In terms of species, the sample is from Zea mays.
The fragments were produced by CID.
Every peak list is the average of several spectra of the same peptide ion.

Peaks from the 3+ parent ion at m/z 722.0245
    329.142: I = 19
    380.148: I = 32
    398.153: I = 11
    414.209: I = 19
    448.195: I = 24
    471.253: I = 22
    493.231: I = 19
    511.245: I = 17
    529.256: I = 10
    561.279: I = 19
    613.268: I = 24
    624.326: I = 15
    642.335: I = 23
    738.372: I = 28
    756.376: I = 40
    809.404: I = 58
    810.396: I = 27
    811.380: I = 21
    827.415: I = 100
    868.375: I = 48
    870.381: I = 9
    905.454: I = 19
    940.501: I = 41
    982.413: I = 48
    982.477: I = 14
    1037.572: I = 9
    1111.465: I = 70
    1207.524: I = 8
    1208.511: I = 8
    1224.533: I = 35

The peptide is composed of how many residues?
Peptide length = 19 residues.

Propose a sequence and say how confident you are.
EAQSLLNAIIENFC[+57.0215]IDDAK
Reliability: very high, 99%

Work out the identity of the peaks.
[(448.195, "y4"), (561.279, "y5"), (868.375, "y7"), (982.413, "y8"), (1111.465, "y9"), (1224.533, "y10"), (982.477, "y17(2+)"), (329.142, "b3"), (529.256, "b5"), (642.335, "b6"), (756.376, "b7"), (827.415, "b8"), (940.501, "b9"), (1207.524, "y10-NH3"), (398.153, "b4-H2O"), (511.245, "b5-H2O"), (624.326, "b6-H2O"), (738.372, "b7-H2O"), (809.404, "b8-H2O"), (810.396, "b8-NH3"), (1208.511, "y10-NH3 iso1")]

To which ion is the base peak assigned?
The peak at m/z 827.415 is b8: the first 8 residues (EAQSLLNA), charge 1+.

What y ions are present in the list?
y4, y5, y7, y8, y9, y10 and y17.

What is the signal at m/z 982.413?
Identity of m/z 982.413: y8 - the last 8 residues (NFCIDDAK), charge 1+.

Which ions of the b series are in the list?
b3, b5, b6, b7, b8 and b9.